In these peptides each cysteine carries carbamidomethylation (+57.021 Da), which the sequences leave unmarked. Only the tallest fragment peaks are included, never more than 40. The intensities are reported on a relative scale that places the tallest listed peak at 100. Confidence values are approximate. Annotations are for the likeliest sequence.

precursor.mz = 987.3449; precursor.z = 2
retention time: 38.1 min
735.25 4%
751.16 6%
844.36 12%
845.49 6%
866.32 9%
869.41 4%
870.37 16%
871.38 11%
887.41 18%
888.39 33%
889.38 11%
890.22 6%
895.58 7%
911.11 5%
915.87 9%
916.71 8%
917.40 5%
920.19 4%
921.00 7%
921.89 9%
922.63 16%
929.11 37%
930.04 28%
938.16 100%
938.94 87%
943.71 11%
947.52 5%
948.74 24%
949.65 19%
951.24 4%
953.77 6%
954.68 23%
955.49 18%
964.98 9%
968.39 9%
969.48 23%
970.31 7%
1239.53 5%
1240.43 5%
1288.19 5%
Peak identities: 751.16 [y7] | 866.32 [y8 +D] | 1239.53 [y11 +EED] | 735.25 [b6] | 895.58 [b8-H3PO4] | 938.16 [precursor-H3PO4++]
Likeliest peptide: HS(ph)LDSDEEDDDEEGSSK, 0.55; or HSLDS(ph)DEEDDDEEGSSK, 0.35
Observed mass: 1972.675 Da

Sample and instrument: Sample: Mus musculus. Recorded for this sample: material: hippocampus; time: 9 months of age; extract: TiO2-enriched phosphopeptides. Proteolysis was carried out with trypsin. Recorded with CID fragmentation (instrument: LTQ Orbitrap Elite). Low-resolution MS/MS; allow 0.5 m/z on fragment masses.